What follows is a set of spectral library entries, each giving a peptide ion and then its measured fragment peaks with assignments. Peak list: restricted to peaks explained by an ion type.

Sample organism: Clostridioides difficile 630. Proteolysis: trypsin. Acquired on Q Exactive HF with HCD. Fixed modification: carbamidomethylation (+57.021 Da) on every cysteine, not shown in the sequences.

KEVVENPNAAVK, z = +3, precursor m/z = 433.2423
102.056 59 Imm-E
129.102 100 y1-H2O
130.087 58 y1-NH3
147.113 72 y1
240.134 27 b2-H2O
241.118 7 b2-NH3
246.181 26 y2
257.125 18 NAA internal
258.145 25 b2
283.140 35 PNA internal
291.667 8 y6-NH3^2
300.180 71 y6^2
317.220 21 y3
339.203 19 b3-H2O
354.177 37 PNAA internal
357.213 51 b3
388.256 42 y4
428.289 16 a4
438.272 8 b4-H2O
453.244 14 PNAAV internal
456.282 57 b4
485.274 7 y5-NH3
502.298 36 y5
582.323 14 y6-NH3
585.326 43 b5
599.352 95 y6
682.344 25 b6-NH3
699.368 19 b6
713.393 7 y7
Conf.: 0.99

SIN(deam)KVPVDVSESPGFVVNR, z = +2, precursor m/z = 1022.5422
120.081 2 Imm-F
173.129 7 a2
175.119 3 y1
201.124 7 b2
244.130 35 N(deam)K internal
316.151 7 b3
343.200 11 N(deam)KV internal
411.224 7 VPVD internal
444.246 14 b4
515.320 10 a5
525.304 23 b5-H2O
543.315 63 b5
751.386 3 y14^2
788.441 6 y7
875.472 9 y8
1004.516 4 y9
1091.547 12 y10
1190.616 14 y11
1305.652 6 y12
1501.768 100 y14
1600.826 7 y15
Conf.: 0.99